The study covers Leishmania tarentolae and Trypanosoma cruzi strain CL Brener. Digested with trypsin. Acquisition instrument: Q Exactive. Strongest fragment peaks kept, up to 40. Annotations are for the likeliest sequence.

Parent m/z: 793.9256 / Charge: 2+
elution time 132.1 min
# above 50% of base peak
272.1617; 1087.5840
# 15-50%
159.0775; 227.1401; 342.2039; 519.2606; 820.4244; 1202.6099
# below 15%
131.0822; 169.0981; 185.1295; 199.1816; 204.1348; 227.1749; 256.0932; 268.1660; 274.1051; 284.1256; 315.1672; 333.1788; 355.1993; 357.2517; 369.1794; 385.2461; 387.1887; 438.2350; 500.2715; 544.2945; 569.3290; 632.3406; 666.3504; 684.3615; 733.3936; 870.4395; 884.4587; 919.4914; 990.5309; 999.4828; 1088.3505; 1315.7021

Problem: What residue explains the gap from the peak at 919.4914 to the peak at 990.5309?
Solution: The residue mass of alanine (A) is 71.0371, which matches the gap of 71.0395.

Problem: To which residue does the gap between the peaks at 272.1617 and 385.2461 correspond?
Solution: The interval measures 113.0844 and matches leucine or isoleucine (L/I), residue mass 113.0841.

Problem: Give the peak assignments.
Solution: a2 131.0822; b2 159.0775; int. PA 169.0981; int. AL 185.1295; int. LL-CO 199.1816; y2 204.1348; int. LL 227.1749; int. PAV 268.1660; b3 272.1617; int. DPA 284.1256; y3-H2O 315.1672; y3 333.1788; int. LLD 342.2039; int. PAVS 355.1993; a4 357.2517; b4 385.2461; b5 500.2715; y4 519.2606; y10²⁺ 544.2945; int. PAVSTL 569.3290; y5 632.3406; y6 733.3936; y7 820.4244; y8 919.4914; y9 990.5309; y10 1087.5840; y11 1202.6099; y12 1315.7021

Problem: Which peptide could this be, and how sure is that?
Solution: SALLDPAVSTLWEGK 99%

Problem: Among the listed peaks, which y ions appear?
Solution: y2, y3, y4, y5, y6, y7, y8, y9, y10, y11 and y12.

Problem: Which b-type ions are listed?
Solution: b2, b3, b4 and b5.

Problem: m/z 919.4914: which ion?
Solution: m/z 919.4914, ion y8, the last 8 residues (VSTLWEGK), charge 1+.

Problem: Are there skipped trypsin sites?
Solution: None.